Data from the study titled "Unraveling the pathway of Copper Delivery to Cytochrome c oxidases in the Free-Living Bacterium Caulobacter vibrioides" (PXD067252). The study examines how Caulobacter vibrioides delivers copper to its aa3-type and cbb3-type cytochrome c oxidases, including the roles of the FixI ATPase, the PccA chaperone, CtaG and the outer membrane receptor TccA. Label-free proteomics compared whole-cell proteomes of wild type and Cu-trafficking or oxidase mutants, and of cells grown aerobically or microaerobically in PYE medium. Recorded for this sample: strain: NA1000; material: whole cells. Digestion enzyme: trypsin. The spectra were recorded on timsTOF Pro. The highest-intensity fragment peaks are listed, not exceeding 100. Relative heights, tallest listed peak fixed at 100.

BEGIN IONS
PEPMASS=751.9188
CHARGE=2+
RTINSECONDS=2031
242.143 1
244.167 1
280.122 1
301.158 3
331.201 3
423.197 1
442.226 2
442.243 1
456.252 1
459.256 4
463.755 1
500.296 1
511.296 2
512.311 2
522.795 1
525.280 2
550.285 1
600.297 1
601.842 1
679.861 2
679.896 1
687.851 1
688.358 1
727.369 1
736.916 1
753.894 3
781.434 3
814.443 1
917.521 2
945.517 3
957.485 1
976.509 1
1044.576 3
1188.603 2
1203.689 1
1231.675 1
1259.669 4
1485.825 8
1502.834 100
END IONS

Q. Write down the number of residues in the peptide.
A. A total of 14 residues.

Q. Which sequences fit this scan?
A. SGRPLSFSLVQSPK
Confidence: almost certain

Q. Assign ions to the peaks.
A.
* 244.167 = y2
* 301.158 = b3
* 331.201 = y3
* 442.226 = y4-NH3
* 459.256 = y4
* 511.296 = b5
* 522.795 = b10^2
* 601.842 = y11^2
* 679.896 = y12^2
* 917.521 = a9
* 945.517 = b9
* 1044.576 = b10
* 1231.675 = a12
* 1259.669 = b12
* 1502.834 = precursor